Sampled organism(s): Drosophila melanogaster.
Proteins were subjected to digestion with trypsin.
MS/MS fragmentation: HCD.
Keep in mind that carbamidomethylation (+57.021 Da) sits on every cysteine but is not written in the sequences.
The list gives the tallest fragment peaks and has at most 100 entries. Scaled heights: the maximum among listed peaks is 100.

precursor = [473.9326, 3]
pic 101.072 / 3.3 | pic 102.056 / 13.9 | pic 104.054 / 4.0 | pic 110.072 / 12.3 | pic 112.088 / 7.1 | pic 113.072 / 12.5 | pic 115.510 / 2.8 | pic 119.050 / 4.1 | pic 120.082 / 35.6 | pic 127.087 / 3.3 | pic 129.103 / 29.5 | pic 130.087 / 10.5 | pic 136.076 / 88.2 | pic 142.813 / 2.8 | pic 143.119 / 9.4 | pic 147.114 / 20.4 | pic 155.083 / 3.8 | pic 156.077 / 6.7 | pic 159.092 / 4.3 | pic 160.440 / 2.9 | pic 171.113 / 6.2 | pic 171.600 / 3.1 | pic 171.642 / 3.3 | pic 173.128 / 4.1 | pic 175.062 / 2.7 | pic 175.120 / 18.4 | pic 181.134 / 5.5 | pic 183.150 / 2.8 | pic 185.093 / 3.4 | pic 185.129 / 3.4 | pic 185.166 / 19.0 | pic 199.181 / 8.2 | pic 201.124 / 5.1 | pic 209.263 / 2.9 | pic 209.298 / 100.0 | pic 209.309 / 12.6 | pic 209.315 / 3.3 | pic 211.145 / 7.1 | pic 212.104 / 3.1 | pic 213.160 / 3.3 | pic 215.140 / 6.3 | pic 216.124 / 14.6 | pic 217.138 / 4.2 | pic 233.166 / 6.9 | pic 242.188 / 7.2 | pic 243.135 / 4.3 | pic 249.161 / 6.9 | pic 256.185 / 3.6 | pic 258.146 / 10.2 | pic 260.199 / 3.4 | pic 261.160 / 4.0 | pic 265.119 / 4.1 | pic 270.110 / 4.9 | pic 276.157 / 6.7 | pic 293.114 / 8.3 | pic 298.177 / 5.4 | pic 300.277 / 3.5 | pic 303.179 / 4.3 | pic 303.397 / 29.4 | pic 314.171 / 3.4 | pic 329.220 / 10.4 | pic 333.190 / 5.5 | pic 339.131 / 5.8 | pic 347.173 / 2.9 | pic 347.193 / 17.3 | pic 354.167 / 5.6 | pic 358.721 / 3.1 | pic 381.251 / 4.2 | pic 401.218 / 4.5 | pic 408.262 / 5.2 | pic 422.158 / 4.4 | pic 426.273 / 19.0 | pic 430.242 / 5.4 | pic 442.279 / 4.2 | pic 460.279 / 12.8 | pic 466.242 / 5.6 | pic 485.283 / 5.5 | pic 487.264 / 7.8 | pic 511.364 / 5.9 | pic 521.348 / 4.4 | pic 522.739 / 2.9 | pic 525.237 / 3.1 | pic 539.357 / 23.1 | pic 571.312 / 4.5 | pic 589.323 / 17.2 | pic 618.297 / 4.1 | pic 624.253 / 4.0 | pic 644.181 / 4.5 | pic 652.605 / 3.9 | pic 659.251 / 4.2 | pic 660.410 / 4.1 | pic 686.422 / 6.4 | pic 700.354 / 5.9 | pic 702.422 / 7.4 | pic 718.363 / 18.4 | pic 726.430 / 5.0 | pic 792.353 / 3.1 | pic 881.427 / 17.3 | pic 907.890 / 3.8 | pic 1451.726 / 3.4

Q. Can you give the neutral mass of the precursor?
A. Evaluating 3 × (m/z − 1.00728) gives 1418.776 Da.

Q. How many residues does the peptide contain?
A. Residue count: 12.

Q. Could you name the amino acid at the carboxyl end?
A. It is lysine (K).

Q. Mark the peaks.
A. 147.114 (y(1) +K), 276.157 (y(2) +E), 347.193 (y(3) +A), 460.279 (y(4) +L), 589.323 (y(5) +E), 718.363 (y(6) +E), 881.427 (y(7) +Y), 242.188 (b(2) +KL), 329.220 (b(3) +S), 426.273 (b(4) +P), 539.357 (b(5) +I), 702.422 (b(6) +Y), 129.103 (y(1)-H2O), 130.087 (y(1)-NH3), 258.146 (y(2)-H2O), 571.312 (y(5)-H2O), 700.354 (y(6)-H2O), 408.262 (b(4)-H2O), 521.348 (b(5)-H2O), 511.364 (a(5)), 298.177 (int. LSP), 314.171 (int. ELA), 422.158 (int. YEE), 102.056 (imm. E), 136.076 (imm. Y)

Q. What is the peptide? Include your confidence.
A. {"KLSPIYEELAEK": "confident, 99%"}